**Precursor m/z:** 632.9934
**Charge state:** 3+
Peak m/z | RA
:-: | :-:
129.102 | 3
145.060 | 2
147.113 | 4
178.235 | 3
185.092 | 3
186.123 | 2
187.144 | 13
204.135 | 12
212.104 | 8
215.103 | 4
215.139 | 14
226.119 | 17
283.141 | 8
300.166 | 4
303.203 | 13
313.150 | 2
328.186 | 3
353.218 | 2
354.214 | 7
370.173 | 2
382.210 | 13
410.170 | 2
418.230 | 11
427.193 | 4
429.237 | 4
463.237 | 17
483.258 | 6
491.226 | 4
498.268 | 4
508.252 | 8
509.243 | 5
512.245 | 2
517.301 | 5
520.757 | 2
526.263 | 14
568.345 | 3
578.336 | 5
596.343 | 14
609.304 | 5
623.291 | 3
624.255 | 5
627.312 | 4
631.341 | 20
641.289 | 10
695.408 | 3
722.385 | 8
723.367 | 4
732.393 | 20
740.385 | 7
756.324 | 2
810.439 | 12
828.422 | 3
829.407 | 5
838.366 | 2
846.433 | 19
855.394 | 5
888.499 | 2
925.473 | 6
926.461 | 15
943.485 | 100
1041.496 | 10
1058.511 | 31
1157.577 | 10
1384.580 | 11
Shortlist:
1. GSPQGVTLVDPNTNVDVGK - 99%
Elemental formula: C80H133N23O30
Calculated monoisotopic mass: 1895.9589 Da
Precursor mass error: -0.3 ppm
Share of listed intensity explained: 84%
Bonds covered: 16 of 18
From protein: Staphylococcal nuclease domain-containing protein 1 (LOC113498757, A0A7E5W287)
Position in protein: 820-838
Organism: Trichoplusia ni
Order not shown by the fragments: G1-S2, P3-Q4
Interpreted peaks: 147.113 y_1; 204.135 y_2; 303.203 y_3; 418.230 y_4; 517.301 y_5; 631.341 y_6; 732.393 y_7; 846.433 y_8; 943.485 y_9; 1058.511 y_10; 1157.577 y_11; 145.060 b_2; 370.173 b_4; 427.193 b_5; 526.263 b_6; 627.312 b_7; 129.102 y_1-18; 186.123 y_2-18; 829.407 y_8-17; 925.473 y_9-18; 926.461 y_9-17; 463.237 y_9-18(2+); 1041.496 y_10-17; 520.757 y_10-18(2+); 410.170 b_5-17; 508.252 b_6-18; 609.304 b_7-18; 722.385 b_8-18; 723.367 b_8-17; 498.268 a_6; 185.092 internal SP; 187.144 internal TL-28; 212.104 internal PN; 215.103 internal VD; 215.139 internal TL; 226.119 internal PQ; 283.141 internal PQG; 313.150 internal SPQ; 328.186 internal LVD; 382.210 internal PQGV; 429.237 internal TLVD; 483.258 internal PQGVT; 596.343 internal PQGVTL; 641.289 internal PNTNVD

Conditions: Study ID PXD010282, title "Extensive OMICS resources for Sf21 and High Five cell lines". The study covers Spodoptera frugiperda and Trichoplusia ni. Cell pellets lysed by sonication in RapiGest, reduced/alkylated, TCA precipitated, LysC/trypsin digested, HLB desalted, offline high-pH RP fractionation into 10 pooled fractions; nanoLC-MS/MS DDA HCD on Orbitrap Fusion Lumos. Recorded for this sample: strain: High Five; material: cells; extract: tryptic peptides, high pH reversed-phase prefractionated; method: MaxQuant Andromeda peak list, HCD FTMS. Proteins were subjected to digestion with trypsin. Fragment peaks have been charge-reduced to 1+ wherever their charge could be determined.